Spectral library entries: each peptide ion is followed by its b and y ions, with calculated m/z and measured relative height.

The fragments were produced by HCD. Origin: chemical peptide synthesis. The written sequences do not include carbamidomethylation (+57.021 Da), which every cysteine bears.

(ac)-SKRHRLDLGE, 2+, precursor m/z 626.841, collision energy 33
mz 148.060 intensity 4 (y1)
mz 205.082 intensity 5 (y2)
mz 318.166 intensity 1 (y3)
mz 354.207 intensity 8 (b5^2)
mz 410.749 intensity 3 (b6^2)
mz 414.246 intensity 7 (b3)
mz 468.262 intensity 100 (b7^2)
mz 498.273 intensity 3 (y8^2)
mz 524.804 intensity 5 (b8^2)
mz 551.305 intensity 2 (b4)
mz 553.315 intensity 10 (b9^2)
mz 562.320 intensity 39 (y9^2)
mz 702.378 intensity 4 (y6)
mz 839.437 intensity 16 (y7)

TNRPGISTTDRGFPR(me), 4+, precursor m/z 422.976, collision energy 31
mz 189.135 intensity 2 (y1)
mz 216.098 intensity 2 (b2)
mz 263.640 intensity 2 (b5^2)
mz 286.187 intensity 2 (y2)
mz 320.182 intensity 2 (b6^2)
mz 323.693 intensity 21 (y5^2)
mz 372.199 intensity 7 (b3)
mz 381.206 intensity 5 (y6^2)
mz 431.730 intensity 24 (y7^2)
mz 439.902 intensity 3 (y12^3)
mz 464.746 intensity 2 (b9^2)
mz 482.254 intensity 31 (y8^2)
mz 490.277 intensity 5 (y4)
mz 491.936 intensity 17 (y13^3)
mz 525.770 intensity 100 (y9^2)
mz 526.273 intensity 69 (b5)
mz 529.950 intensity 79 (y14^3)
mz 582.312 intensity 4 (y10^2)
mz 610.823 intensity 8 (y11^2)
mz 639.357 intensity 6 (b6)
mz 659.349 intensity 21 (y12^2)

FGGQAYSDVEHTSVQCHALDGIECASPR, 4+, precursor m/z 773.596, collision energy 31
mz 175.119 intensity 14 (y1)
mz 205.097 intensity 90 (b2)
mz 262.119 intensity 26 (b3)
mz 272.172 intensity 24 (y2)
mz 359.204 intensity 14 (y3)
mz 390.177 intensity 26 (b4)
mz 430.241 intensity 16 (y4)
mz 461.214 intensity 13 (b5)
mz 590.271 intensity 31 (y5)
mz 663.317 intensity 21 (y12^2)
mz 679.979 intensity 10 (y18^3)
mz 719.314 intensity 41 (y6)
mz 794.358 intensity 14 (y21^3)
mz 807.362 intensity 5 (y14^2)
mz 823.369 intensity 30 (y22^3)
mz 832.398 intensity 12 (y7)
mz 856.896 intensity 5 (y15^2)
mz 877.724 intensity 34 (y23^3)
mz 889.420 intensity 100 (y8)
mz 900.412 intensity 28 (y16^2)
mz 901.403 intensity 67 (y24^3)
mz 950.936 intensity 29 (y17^2)
mz 963.096 intensity 12 (y26^3)
mz 1004.447 intensity 73 (y9)
mz 1019.465 intensity 40 (y18^2)
mz 1083.986 intensity 20 (y19^2)
mz 1117.531 intensity 68 (y10)
mz 1133.521 intensity 11 (y20^2)
mz 1188.568 intensity 51 (y11)
mz 1234.550 intensity 20 (y22^2)
mz 1325.627 intensity 13 (y12)

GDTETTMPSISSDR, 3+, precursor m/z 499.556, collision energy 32
mz 173.056 intensity 4 (b2)
mz 175.119 intensity 17 (y1)
mz 232.609 intensity 4 (y4^2)
mz 274.103 intensity 2 (b3)
mz 290.146 intensity 3 (y2)
mz 377.178 intensity 17 (y3)
mz 381.193 intensity 24 (y7^2)
mz 403.146 intensity 1 (b4)
mz 446.713 intensity 1 (y8^2)
mz 464.210 intensity 100 (y4)
mz 577.294 intensity 25 (y5)
mz 605.241 intensity 2 (b6)
mz 664.326 intensity 25 (y6)
mz 736.282 intensity 4 (b7)
mz 761.379 intensity 34 (y7)
mz 892.419 intensity 2 (y8)

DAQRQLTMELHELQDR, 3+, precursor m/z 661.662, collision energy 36
mz 175.119 intensity 44 (y1)
mz 187.071 intensity 6 (b2)
mz 290.146 intensity 5 (y2)
mz 300.148 intensity 4 (b5^2)
mz 315.130 intensity 1 (b3)
mz 356.690 intensity 2 (b6^2)
mz 399.199 intensity 65 (y6^2)
mz 407.214 intensity 12 (b7^2)
mz 418.204 intensity 11 (y3)
mz 455.741 intensity 10 (y7^2)
mz 471.231 intensity 9 (b4)
mz 520.262 intensity 1 (y8^2)
mz 531.289 intensity 62 (y4)
mz 537.256 intensity 5 (b9^2)
mz 585.782 intensity 2 (y9^2)
mz 599.290 intensity 14 (b5)
mz 636.306 intensity 2 (y10^2)
mz 660.331 intensity 100 (y5)
mz 662.327 intensity 24 (b11^2)
mz 712.374 intensity 15 (b6)
mz 726.849 intensity 10 (b12^2)
mz 797.390 intensity 70 (y6)
mz 813.421 intensity 28 (b7)
mz 847.420 intensity 3 (b14^2)
mz 904.933 intensity 2 (b15^2)
mz 910.474 intensity 24 (y7)
mz 944.462 intensity 23 (b8)
mz 1039.517 intensity 14 (y8)
mz 1073.504 intensity 75 (b9)
mz 1170.557 intensity 7 (y9)
mz 1186.589 intensity 34 (b10)
mz 1271.605 intensity 4 (y10)